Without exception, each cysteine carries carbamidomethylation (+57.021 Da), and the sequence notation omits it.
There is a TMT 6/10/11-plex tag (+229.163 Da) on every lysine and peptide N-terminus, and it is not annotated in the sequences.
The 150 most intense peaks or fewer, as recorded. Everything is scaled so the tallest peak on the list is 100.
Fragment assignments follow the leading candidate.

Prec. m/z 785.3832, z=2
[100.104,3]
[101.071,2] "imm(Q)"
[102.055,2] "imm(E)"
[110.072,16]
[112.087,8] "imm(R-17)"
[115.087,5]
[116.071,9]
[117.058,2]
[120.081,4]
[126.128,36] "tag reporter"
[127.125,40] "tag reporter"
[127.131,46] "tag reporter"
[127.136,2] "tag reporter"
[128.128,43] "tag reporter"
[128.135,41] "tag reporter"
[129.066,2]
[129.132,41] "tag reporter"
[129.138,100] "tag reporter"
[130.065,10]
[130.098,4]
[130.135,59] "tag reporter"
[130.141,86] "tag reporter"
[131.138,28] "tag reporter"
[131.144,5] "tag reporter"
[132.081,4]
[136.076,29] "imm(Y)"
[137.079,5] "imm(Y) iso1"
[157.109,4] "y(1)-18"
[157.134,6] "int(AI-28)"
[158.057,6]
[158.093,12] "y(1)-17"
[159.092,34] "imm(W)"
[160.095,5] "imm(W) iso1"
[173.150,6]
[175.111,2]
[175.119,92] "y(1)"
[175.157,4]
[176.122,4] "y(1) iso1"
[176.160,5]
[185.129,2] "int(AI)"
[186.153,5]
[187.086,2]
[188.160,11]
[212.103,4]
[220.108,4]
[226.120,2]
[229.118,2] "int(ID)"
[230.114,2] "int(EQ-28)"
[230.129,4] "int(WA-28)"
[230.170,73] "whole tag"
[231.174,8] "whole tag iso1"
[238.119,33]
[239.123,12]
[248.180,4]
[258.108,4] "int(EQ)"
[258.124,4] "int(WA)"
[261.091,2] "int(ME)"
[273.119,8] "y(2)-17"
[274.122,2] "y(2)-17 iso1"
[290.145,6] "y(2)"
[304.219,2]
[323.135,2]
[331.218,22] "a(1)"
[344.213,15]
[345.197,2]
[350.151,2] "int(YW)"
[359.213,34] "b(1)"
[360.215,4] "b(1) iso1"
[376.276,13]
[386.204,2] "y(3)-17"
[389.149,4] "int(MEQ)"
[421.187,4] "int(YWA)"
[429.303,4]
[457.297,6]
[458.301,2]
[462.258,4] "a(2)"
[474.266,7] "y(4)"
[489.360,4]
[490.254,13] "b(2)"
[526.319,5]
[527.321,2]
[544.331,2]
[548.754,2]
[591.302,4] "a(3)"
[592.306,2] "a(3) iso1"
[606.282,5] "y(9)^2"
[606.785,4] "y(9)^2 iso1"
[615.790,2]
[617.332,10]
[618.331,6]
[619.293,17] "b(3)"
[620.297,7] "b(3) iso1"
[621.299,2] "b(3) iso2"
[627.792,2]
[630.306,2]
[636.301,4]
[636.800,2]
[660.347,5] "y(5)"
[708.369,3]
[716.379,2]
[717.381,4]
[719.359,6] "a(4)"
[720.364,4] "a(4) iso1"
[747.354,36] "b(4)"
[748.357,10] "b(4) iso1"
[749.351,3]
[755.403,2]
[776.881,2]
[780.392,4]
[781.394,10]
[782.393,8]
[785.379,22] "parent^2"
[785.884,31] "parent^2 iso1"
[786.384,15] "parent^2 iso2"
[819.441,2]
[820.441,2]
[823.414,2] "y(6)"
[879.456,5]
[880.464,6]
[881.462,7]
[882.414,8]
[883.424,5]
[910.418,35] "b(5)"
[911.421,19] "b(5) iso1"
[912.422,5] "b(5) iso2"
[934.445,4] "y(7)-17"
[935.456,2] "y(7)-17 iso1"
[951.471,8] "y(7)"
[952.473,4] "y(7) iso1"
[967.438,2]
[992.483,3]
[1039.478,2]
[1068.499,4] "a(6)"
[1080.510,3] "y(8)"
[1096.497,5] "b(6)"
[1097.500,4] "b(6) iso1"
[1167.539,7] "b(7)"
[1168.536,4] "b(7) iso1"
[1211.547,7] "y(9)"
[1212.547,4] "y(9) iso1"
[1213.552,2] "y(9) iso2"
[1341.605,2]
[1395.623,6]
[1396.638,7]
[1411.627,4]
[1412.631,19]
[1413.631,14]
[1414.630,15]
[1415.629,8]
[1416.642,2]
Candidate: EMEQYWAIDR (confidence 99%)
Formula: C67[13C]4H105N16[15N]O21S | Calculated mass: 1568.7496 Da | Bond coverage: 9 of 9 | Species: Mus musculus | Observed mass: 1568.752 Da | Order not shown by the fragments: none

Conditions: Sample origin: Mus musculus. Experimental condition: strain: C57BL/6 background; material: tibialis anterior muscle; health: mixed: healthy and Duchenne muscular dystrophy models; multiplexed genotypes: wild type, mdx, mdx52 (3 mice each); fraction: IEF fraction 22. Cleaved with trypsin. Acquired on Q Exactive with HCD.